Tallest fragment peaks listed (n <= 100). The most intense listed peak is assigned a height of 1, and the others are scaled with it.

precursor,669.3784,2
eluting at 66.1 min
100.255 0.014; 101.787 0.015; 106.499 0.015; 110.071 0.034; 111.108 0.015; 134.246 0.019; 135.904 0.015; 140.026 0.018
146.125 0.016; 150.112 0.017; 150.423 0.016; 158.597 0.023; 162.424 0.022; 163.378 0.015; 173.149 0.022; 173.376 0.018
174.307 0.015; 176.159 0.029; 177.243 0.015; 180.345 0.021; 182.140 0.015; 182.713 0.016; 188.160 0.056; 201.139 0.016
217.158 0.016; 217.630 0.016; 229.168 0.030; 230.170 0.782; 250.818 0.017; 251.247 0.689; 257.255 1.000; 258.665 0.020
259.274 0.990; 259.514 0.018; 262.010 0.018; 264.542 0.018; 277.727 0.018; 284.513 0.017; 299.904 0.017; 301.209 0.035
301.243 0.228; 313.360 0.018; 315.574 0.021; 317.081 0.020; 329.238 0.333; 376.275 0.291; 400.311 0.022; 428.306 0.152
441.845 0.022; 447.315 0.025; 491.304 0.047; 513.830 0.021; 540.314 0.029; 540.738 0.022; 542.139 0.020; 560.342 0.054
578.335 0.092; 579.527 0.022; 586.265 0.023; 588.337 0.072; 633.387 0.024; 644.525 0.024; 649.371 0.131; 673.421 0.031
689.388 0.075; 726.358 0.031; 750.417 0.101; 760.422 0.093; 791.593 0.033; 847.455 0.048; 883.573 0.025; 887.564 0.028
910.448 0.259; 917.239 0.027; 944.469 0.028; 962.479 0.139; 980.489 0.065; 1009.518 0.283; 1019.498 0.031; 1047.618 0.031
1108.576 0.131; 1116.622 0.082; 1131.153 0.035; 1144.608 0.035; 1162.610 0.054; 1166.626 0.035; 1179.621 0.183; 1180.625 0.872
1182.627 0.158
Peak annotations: {"y1+ +K(tmt)": 376.275, "y2+ +D": 491.304, "y3+ +S": 578.335, "y4+ +A": 649.371, "y5+ +T": 750.417, "y6+ +C(cam)": 910.448, "y7+ +V": 1009.518, "b1+ +(tmt)-V": 329.238, "b2+ +V": 428.306, "b3+ +C(cam)": 588.337, "b4+ +T": 689.388, "b5+ +A": 760.422, "b6+ +S": 847.455, "b7+ +D": 962.479, "b7-H2O+": 944.469, "a1+": 301.243, "a2+": 400.311, "a3+": 560.342, "whole tag": 230.170}
Sequences that fit:
* (tmt)-VVC(cam)TASDK(tmt)	99%
Mods: a TMT 6/10/11-plex tag on the N-terminus, carbamidomethylation on C3 and a TMT 6/10/11-plex tag on K8
Calculated mass: 1336.7426 Da
Precursor error: -0.3 ppm
Matched intensity: 37%
Backbone bonds with an ion: 7 of 7
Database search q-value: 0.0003
Protein match: Band 7 domain-containing protein (MGAL_10B038988, A0A8B6CU95)
Residues: 14-21

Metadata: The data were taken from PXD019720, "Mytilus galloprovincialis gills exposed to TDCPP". The sample analysed here came from Mytilus galloprovincialis. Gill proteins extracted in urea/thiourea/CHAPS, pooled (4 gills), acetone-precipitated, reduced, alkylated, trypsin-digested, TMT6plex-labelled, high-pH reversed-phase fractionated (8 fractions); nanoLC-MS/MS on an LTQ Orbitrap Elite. Sample conditions: run type: fraction series; material: gills; mixed conditions: control, solvent control (acetone) and TDCPP 10 µg/L at 7 and 28 days; extract: high pH reversed-phase peptide fraction; fraction: fraction 4. Protease used: trypsin. Acquired on LTQ Orbitrap Elite.